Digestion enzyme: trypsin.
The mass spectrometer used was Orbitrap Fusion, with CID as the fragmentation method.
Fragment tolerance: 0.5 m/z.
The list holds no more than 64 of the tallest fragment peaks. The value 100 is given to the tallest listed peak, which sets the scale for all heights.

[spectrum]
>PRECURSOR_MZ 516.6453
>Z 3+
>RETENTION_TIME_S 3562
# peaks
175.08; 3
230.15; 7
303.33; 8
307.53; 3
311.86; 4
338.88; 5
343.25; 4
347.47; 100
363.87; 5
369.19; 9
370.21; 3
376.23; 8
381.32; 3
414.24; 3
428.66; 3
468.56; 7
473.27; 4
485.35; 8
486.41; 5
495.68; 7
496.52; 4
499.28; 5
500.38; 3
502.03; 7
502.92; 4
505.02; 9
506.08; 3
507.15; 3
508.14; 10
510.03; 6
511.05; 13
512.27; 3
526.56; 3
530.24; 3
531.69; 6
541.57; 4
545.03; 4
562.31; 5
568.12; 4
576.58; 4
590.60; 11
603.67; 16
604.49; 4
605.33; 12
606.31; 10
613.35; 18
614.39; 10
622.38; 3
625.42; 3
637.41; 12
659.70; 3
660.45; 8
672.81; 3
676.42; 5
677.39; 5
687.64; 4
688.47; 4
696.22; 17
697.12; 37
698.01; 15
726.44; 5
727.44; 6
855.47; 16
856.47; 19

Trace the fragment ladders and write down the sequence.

Precursor: m/z 516.6453; charge: 3+; neutral mass: 1546.914 Da.

From the C-terminus, the y series, with water plus one proton (19.018) as its origin:
y1 175.08: +156.06 = R
y3 369.19: +194.11 = a mass that would fit G + H, or P + P
y5 622.38: +253.19 = a mass that would fit P + R
Between the last y ion and the whole peptide (MH+): 925.54 = a gap (residues unknown)

Stepping through the b ions from the N-terminus, beginning from a proton (1.007):
b1 343.25: +342.24 = L/I with the terminal +229.16
b2 414.24: +70.99 = A
b3 485.35: +71.11 = A
b4 613.35: +128.00 = Q
b5 726.44: +113.09 = L/I
b6 855.47: +129.03 = E

The complement of y 622.38 lies 71.08 from b 855.47: A

These steps get as far as (tmt)-LAAQLEA[253.19][194.11]R, leaving the gaps open. L = Leu or Ile.

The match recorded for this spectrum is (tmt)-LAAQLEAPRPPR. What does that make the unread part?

253.19: PR, 253.154 by calculation
194.11: PP, 194.106 by calculation
Its calculated mass is 1546.915 Da, and the precursor gives 1546.914.

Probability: 99%
Marked peaks: y(6)^2 (347.47); b(4) (613.35); b(6) (855.47); y(11)^2 (603.67); prec-18^3 (511.05); y(5)-17 (605.33); b(9)^2 (590.60); y(4)-17 (508.14); y(3) (369.19); b(3) (485.35); b(5) (726.44); b(1) (343.25); b(2) (414.24); y(3) isotope (370.21); y(1) (175.08); y(5) (622.38)